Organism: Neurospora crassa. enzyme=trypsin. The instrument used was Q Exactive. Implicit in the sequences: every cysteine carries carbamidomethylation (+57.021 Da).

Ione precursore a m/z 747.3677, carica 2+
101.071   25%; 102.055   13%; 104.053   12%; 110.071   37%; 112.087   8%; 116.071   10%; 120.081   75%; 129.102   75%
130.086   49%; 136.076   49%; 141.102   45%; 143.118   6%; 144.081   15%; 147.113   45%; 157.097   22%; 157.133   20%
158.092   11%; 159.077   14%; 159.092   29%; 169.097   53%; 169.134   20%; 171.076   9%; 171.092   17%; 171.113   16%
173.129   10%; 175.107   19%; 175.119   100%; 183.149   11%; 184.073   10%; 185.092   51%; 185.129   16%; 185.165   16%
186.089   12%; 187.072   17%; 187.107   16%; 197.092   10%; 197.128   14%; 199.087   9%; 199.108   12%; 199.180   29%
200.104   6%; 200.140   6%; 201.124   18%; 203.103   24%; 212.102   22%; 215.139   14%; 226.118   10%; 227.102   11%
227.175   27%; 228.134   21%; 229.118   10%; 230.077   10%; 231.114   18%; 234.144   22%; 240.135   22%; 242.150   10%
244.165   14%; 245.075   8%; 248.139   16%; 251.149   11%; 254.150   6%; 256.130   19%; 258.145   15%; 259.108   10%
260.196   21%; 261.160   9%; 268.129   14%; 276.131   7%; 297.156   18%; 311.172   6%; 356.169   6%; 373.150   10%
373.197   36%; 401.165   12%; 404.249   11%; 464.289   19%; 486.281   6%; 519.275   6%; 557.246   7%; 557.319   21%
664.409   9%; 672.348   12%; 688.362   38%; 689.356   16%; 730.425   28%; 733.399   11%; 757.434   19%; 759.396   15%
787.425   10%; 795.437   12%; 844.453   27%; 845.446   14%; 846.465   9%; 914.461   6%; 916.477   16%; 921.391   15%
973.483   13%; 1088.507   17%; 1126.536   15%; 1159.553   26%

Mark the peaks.
Imm-F: 120.081
y1-H2O: 129.102
b2: 169.097
y1-NH3: 130.086
a2: 141.102
y1: 147.113
Imm-Q: 101.071
b3: 240.135
y2: 260.196
y4: 464.289
y10: 1126.536
Imm-E: 102.055
y7: 795.437
Imm-M: 104.053
y6: 664.409

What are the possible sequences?
1. APAQSEDMSIGFLK | 0.99

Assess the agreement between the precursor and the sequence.
Calc. m/z 747.3689, error -1.6 ppm.